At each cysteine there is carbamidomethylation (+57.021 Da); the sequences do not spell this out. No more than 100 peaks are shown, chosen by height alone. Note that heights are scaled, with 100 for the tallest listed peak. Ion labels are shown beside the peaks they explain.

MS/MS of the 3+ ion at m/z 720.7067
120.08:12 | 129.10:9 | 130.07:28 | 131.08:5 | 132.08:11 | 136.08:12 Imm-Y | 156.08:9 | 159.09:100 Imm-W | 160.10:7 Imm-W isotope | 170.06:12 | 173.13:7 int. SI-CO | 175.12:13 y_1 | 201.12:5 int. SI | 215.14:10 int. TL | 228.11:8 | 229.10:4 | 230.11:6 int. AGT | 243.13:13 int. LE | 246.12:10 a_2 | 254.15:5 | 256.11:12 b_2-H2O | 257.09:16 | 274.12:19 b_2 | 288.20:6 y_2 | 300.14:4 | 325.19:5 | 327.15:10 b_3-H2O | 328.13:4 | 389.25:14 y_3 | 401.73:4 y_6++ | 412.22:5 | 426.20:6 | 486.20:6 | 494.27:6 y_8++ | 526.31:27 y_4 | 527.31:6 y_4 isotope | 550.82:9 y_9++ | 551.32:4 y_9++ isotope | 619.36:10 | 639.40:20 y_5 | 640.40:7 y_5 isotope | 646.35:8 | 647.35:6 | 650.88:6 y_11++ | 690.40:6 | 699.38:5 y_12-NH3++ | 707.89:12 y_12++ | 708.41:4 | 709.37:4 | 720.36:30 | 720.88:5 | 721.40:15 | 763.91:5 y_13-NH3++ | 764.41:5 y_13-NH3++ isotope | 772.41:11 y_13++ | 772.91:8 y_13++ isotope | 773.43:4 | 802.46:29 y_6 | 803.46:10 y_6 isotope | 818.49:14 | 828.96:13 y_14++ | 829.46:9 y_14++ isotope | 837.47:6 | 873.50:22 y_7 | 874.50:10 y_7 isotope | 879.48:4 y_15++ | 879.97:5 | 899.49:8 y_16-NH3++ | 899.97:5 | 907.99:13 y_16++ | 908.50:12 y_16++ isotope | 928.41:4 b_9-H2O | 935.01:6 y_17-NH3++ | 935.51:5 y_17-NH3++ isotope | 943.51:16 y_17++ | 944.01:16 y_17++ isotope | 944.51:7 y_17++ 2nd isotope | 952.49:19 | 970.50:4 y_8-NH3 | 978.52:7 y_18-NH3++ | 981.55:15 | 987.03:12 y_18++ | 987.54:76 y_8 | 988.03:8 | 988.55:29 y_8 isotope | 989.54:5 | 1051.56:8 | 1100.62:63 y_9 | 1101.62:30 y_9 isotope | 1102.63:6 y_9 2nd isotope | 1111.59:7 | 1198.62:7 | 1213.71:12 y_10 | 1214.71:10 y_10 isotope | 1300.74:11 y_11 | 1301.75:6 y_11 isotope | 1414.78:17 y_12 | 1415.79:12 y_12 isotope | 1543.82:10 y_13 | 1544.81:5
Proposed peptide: WSAGTLENSILNAYLHTIR via the M+1 peak
ID confidence: 90%
Lower-ranked matches: none
Calculated monoisotopic mass: 2158.1171 Da | Cleavages seen: 18 of 18 | Taxon: Homo sapiens | Neutral mass: 2159.098 Da (M+1 peak)

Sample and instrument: The sample derives from Homo sapiens. Proteolytic enzyme: trypsin. Fragmentation technique: HCD.